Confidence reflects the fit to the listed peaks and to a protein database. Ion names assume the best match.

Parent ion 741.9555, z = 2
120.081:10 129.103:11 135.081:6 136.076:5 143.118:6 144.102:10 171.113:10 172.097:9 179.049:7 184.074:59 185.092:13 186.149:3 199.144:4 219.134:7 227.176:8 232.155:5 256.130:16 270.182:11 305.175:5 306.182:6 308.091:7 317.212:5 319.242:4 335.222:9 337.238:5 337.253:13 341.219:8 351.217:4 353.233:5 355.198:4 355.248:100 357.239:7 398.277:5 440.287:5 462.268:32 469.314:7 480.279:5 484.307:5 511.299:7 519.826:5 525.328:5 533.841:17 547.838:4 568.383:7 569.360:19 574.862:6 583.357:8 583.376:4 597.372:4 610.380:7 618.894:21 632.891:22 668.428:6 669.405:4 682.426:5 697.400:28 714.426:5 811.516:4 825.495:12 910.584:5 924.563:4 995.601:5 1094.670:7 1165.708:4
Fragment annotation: {"219.134": "y2 +VT", "185.092": "b2 +[Acetyl]-AA", "256.130": "b3 +A", "355.198": "b4 +V", "511.299": "b5 +R", "697.400": "b7 +SV", "825.495": "b8 +K", "995.601": "b10 +GL", "1094.670": "b11 +V", "547.838": "b11++", "1165.708": "b12 +A", "583.357": "b12++", "632.891": "b13++ +V", "682.426": "b14++ +V", "669.405": "a7", "270.182": "int GLV", "341.219": "int GLVA", "398.277": "int VKGL"}
Potential peptides:
#1 [Acetyl]-AAAVRSVKGLVAVVT [0.99]
Mods: acetylation on the N-terminus
Chemical formula: C66H119N19O19
Monoisotopic mass: 1481.8930 Da
Mass error: +2.3 ppm
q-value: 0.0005
Taxon: Mus musculus

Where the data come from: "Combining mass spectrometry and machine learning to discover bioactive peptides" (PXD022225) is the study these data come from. The sample was taken from Mus musculus. The sample: material: liver; strain: C57BL/KS; genotype: Lepr db/+; health: lean control; time: age 15 weeks. The spectra come from peptides that were not subjected to protease digestion. Fragmentation type: HCD.